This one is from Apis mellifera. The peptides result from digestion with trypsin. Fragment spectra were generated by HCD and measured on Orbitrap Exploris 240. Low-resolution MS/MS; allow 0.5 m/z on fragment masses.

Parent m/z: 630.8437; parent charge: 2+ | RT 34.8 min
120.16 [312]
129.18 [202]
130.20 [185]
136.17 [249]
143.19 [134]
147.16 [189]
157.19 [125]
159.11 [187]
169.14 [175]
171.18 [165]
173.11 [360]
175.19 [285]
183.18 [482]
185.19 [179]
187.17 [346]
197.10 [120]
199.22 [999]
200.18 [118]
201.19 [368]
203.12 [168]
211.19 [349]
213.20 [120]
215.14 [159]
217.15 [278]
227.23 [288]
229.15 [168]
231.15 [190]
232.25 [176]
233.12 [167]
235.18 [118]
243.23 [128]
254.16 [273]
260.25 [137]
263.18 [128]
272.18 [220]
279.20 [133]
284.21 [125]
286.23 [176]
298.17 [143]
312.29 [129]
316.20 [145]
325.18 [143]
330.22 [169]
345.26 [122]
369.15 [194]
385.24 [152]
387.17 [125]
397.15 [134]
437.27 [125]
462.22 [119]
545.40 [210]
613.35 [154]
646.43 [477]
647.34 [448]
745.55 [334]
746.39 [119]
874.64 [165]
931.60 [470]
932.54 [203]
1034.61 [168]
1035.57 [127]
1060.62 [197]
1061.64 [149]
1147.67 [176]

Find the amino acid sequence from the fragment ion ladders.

The neutral mass of the precursor (m/z 630.8437, 2+) is 1259.673 Da.

y series, reading in from the C-terminus, initial value water plus a proton (19.018):
y1 175.19: +156.17 = R
y2 232.25: +57.06 = G
y3 345.26: +113.01 = L/I
y5 545.40: +200.14 = a gap that fits A + E, or C + P, or L/I + S, or T + V (order open)
y6 646.43: +101.03 = T
y7 745.55: +99.12 = V
y8 874.64: +129.09 = E
y9 931.60: +56.96 = G
y10 1060.62: +129.02 = E
y11 1147.67: +87.05 = S
From the last y ion to the intact peptide (MH+): 113.01 = L/I

b ions: N-terminus first, starting mass one proton (1.007):
b2 201.19: +200.18 = a gap that fits A + E, or C + P, or L/I + S, or T + V (order open)
b3 330.22: +129.03 = E
b4 387.17: +56.95 = G

The steps fix LSEGEVT[gap 200.14]LGR, where a mass stands for residues that they leave open. Read L as L or I.

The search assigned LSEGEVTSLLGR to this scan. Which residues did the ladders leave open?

200.14: SL, 200.116 by calculation
Its calculated mass is 1259.672 Da, and the precursor gives 1259.673.

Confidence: confident
Annotation: 157.19 y1-18, 173.11 a2, 175.19 y1, 183.18 b2-18, 201.19 b2, 215.14 y2-17, 232.25 y2, 312.29 b3-18, 330.22 b3, 345.26 y3, 369.15 b4-18, 387.17 b4, 545.40 y5, 646.43 y6, 745.55 y7, 746.39 y7 iso1, 874.64 y8, 931.60 y9, 932.54 y9 iso1, 1060.62 y10, 1061.64 y10 iso1, 1147.67 y11